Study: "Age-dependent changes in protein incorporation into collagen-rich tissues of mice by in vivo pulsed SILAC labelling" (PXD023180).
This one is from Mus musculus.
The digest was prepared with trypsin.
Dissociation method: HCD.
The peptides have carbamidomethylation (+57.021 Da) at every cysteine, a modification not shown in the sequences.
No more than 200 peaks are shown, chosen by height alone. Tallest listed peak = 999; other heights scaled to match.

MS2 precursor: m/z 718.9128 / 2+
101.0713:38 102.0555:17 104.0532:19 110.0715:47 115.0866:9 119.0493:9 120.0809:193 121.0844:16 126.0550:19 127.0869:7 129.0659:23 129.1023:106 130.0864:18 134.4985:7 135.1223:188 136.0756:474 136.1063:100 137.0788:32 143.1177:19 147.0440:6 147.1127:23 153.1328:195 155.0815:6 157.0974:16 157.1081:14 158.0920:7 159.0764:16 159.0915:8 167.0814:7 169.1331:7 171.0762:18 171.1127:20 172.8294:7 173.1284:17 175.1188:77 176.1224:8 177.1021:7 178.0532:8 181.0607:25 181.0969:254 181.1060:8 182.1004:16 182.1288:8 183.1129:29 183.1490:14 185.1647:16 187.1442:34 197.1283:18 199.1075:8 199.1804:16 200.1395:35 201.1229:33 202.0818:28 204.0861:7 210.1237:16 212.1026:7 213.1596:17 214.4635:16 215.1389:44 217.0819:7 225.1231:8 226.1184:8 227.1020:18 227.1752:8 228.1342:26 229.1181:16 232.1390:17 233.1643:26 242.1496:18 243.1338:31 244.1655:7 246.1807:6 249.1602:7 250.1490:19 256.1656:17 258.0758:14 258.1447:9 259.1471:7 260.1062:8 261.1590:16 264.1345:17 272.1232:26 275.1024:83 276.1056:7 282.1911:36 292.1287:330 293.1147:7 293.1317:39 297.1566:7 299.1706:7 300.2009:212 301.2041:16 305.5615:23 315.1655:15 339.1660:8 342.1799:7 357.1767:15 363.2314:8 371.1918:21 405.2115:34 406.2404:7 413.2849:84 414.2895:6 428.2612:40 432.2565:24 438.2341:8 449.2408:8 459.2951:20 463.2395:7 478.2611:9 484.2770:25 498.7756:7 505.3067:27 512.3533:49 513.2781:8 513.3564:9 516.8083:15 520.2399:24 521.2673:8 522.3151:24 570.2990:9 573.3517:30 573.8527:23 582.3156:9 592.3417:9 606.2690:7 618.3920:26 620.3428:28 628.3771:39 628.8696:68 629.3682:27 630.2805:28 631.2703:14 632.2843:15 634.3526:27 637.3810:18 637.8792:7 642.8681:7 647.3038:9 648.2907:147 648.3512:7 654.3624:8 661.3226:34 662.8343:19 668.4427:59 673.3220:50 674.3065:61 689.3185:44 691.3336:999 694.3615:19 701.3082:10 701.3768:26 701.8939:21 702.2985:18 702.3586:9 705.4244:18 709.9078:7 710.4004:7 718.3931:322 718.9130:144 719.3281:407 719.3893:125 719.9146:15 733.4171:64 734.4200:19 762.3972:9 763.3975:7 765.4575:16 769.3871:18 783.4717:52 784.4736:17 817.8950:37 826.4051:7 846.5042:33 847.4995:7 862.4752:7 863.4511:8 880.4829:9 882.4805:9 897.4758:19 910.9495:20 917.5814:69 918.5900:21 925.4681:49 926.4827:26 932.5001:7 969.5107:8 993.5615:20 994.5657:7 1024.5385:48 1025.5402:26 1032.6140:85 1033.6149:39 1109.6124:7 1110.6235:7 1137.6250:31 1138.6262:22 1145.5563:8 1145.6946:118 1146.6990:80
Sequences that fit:
#1 YQLDK[+6.0201]DGVVLFK[+6.0201] [0.99]
Mods: a heavy SILAC label on K5 and a heavy SILAC label on K12; Formula: C55[13C]12H105N15O19; Precursor error: -0.2 ppm
What each peak is:
mz,ion
136.0756,Y immonium
292.1287,b2+
300.2009,y2+
153.1328,y1+
120.0809,F immonium
135.1223,y1-H2O+
718.9130,parent++
1145.6946,y10+
129.1023,GV-CO internal
136.1063,y1-NH3+
1032.6140,y9+
413.2849,y3+
275.1024,b2-NH3+
1146.6990,y10+ isotope
917.5814,y8+
628.8696,y11-NH3++
668.4427,y6+
783.4717,y7+
512.3533,y4+
925.4681,b8+
1024.5385,b9+
293.1317,b2+ isotope
628.3771,y11-H2O++
1033.6149,y9+ isotope
101.0713,Q immonium
282.1911,y2-H2O+
405.2115,b3+
201.1229,LD-CO internal
137.0788,Y immonium isotope
1137.6250,b10+
573.3517,y10++
629.3682,y11-NH3++ isotope
233.1643,LF-CO internal
272.1232,DGV internal
1025.5402,b9+ isotope
520.2399,b4+
573.8527,y10++ isotope
1138.6262,b10+ isotope
371.1918,DGVV internal
918.5900,y8+ isotope
459.2951,y8++
897.4758,a8+
250.1490,DK[+6.0201] internal
769.3871,b6+
637.3810,y11++
242.1496,QL internal
256.1656,GVV internal
213.1596,VL internal
784.4736,y7+ isotope
264.1345,a2+
185.1647,VL-CO internal
301.2041,y2+ isotope
229.1181,LD internal
765.4575,y7-H2O+
157.0974,GV internal
261.1590,LF internal
121.0844,F immonium isotope
516.8083,y9++
357.1767,QLD internal
478.2611,LDK[+6.0201]D internal
513.3564,y4+ isotope
363.2314,LDK[+6.0201] internal
276.1056,b2-NH3+ isotope
710.4004,parent-NH3++
826.4051,b7+
406.2404,K[+6.0201]DGV internal
709.9078,parent-H2O++
637.8792,y11++ isotope
463.2395,b8++
414.2895,y3+ isotope